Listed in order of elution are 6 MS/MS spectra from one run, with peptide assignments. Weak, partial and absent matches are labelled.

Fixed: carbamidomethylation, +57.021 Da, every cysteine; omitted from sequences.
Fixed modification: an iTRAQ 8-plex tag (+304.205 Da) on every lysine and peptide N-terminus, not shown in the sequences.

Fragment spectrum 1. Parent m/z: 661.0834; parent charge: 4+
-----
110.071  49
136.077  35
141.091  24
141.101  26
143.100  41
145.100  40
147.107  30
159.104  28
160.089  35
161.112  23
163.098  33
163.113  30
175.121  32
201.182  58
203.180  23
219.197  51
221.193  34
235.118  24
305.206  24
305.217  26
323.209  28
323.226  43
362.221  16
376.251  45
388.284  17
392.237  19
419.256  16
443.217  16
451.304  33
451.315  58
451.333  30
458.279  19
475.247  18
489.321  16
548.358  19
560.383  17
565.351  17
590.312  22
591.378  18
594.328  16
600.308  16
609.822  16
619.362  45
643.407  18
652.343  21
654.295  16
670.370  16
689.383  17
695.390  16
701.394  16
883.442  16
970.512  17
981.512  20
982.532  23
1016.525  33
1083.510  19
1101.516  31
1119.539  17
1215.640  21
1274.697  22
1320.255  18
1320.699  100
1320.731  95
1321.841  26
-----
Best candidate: ASGVPHEVHIYPGNSHAFM[+15.9949]NR via the M+1 peak
Assignment confidence: 0.30
Lower-ranked matches: none found
Explained peaks: 110.071 (H immonium) | 136.077 (Y immonium) | 175.121 (y(1)) | 376.251 (b(1)) | 591.378 (a(4)) | 609.822 (b(9)^2+) | 619.362 (b(4)) | 654.295 (y(5)) | 982.532 (b(7))

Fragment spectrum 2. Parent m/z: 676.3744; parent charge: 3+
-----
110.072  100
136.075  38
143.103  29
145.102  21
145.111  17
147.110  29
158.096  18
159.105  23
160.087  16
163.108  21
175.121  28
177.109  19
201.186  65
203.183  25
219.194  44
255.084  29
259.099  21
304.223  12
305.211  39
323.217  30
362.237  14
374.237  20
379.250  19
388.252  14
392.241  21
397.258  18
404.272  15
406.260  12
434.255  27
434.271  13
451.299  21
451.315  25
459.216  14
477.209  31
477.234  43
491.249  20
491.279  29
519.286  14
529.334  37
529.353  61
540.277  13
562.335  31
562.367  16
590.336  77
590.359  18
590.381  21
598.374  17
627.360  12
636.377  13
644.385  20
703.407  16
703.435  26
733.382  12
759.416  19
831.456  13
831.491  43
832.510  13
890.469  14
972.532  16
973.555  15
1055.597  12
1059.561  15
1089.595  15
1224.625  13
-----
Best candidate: EGVIQHSTINN[+0.9840]LAIGR
Assignment confidence: 0.98
Lower-ranked matches: none found
Explained peaks: 110.072 (H immonium) | 175.121 (y(1)) | 305.211 (intact tag) | 406.260 (a(1)) | 434.255 (b(1)) | 491.279 (b(2)) | 519.286 (b(7)-H2O^2+) | 529.353 (y(5)) | 590.336 (b(3)) | 644.385 (y(6)) | 703.435 (b(4)) | 831.491 (b(5)) | 972.532 (y(9)) | 1055.597 (b(7)) | 1059.561 (y(10))

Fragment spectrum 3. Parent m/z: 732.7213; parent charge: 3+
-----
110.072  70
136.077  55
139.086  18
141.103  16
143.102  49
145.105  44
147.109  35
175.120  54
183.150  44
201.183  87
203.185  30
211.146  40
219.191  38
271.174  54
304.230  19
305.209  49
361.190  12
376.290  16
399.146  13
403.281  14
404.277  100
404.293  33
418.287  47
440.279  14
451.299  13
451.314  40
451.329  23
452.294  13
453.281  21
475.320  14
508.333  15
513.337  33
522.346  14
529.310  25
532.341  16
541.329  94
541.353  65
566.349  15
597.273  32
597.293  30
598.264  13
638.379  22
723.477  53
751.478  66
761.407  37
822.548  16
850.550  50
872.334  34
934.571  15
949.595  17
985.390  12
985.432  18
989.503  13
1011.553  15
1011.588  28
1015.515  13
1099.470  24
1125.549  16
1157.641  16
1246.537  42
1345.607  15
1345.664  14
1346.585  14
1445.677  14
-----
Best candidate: VHPLVVFNICDCYVR via the M+1 peak
Assignment confidence: 0.99
Lower-ranked matches: none found
Explained peaks: 110.072 (H immonium) | 136.077 (Y immonium) | 175.120 (y(1)) | 271.174 (b(2)^2+) | 361.190 (internal-VFN) | 376.290 (a(1)) | 404.277 (b(1)) | 513.337 (a(2)) | 597.273 (y(4)) | 751.478 (b(4)) | 822.548 (a(5)) | 850.550 (b(5)) | 872.334 (y(6)) | 985.432 (y(7)) | 1099.470 (y(8)) | 1246.537 (y(9)) | 1345.607 (y(10))

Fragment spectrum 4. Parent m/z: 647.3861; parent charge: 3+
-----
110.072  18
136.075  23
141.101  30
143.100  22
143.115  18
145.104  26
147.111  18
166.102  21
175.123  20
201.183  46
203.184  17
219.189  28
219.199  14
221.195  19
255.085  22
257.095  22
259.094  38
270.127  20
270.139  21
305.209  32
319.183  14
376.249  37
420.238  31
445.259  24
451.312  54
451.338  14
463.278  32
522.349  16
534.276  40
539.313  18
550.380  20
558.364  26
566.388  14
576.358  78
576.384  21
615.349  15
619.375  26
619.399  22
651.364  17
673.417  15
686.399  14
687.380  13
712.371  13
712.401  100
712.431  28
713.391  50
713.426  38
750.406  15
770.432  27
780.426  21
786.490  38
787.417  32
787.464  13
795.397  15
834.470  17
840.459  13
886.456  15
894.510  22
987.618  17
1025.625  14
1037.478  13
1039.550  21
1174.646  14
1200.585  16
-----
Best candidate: ASLPIISLQPAVAGAAR via the M+1 peak
Assignment confidence: 0.98
Lower-ranked matches: none found
Explained peaks: 305.209 (intact tag) | 376.249 (b(1)) | 445.259 (b(2)-H2O) | 463.278 (b(2)) | 576.358 (b(3)) | 615.349 (y(7)) | 673.417 (b(4)) | 712.401 (y(8)) | 786.490 (b(5)) | 840.459 (y(9))

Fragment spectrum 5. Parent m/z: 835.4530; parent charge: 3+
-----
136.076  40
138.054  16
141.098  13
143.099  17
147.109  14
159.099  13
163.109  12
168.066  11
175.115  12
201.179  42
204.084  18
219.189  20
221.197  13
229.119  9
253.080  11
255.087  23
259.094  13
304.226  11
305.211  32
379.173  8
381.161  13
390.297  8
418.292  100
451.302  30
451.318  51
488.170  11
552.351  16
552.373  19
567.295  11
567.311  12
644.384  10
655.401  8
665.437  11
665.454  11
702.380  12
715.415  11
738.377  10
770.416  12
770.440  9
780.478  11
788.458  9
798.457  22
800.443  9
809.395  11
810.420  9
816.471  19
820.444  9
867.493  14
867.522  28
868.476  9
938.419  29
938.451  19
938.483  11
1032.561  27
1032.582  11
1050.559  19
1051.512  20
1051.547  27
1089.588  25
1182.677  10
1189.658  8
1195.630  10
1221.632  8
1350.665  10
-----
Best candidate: FDGNAELVAELVTAN[+0.9840]GFK
Assignment confidence: 0.85
Lower-ranked matches: none found
Explained peaks: 305.211 (intact tag) | 451.318 (y(1)) | 567.311 (b(2)) | 655.401 (y(3)) | 738.377 (b(4)) | 770.440 (y(4)) | 809.395 (b(5)) | 938.451 (b(6)) | 1051.547 (b(7)) | 1221.632 (b(9)) | 1350.665 (b(10))

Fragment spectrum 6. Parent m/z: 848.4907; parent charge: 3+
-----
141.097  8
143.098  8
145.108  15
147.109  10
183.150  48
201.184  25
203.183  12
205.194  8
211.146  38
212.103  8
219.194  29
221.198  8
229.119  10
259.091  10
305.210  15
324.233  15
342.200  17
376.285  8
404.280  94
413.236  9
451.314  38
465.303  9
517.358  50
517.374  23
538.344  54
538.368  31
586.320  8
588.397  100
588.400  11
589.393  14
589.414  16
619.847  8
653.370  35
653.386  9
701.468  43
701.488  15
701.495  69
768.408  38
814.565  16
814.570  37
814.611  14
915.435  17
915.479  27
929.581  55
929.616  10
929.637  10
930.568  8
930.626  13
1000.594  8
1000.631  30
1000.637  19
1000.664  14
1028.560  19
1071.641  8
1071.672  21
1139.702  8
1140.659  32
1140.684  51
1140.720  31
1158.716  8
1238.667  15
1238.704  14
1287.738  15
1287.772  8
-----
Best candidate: VIALLDAASFPILFDN[+0.9840]SK
Assignment confidence: 0.99
Lower-ranked matches: none found
Explained peaks: 183.150 (internal-PI-CO) | 211.146 (internal-PI) | 229.119 (internal-LD) | 305.210 (intact tag) | 342.200 (internal-LLD) | 376.285 (a(1)) | 404.280 (b(1)) | 413.236 (internal-ALLD) | 451.314 (y(1)) | 517.358 (b(2)) | 538.344 (y(2)) | 586.320 (internal-PILFD) | 588.400 (b(3)) | 619.847 (y(8)^2+) | 653.370 (y(3)) | 701.488 (b(4)) | 768.408 (y(4)) | 814.570 (b(5)) | 915.479 (y(5)) | 929.581 (b(6)) | 1000.637 (b(7)) | 1028.560 (y(6)) | 1071.672 (b(8)) | 1140.684 (b(9)-H2O) | 1158.716 (b(9)) | 1238.704 (y(8)) | 1287.772 (b(10)-H2O)

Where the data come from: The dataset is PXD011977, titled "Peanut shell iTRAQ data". The origin of the sample is Arachis hypogaea. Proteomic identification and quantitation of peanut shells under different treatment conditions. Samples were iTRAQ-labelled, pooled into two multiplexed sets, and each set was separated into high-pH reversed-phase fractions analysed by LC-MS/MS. Recorded for this sample: run type: fraction series; material: shell; extract: high-pH reversed-phase peptide fraction; itraq channels: mixed treatment conditions. Proteins were cut into peptides with trypsin. Which instrument? TripleTOF 5600.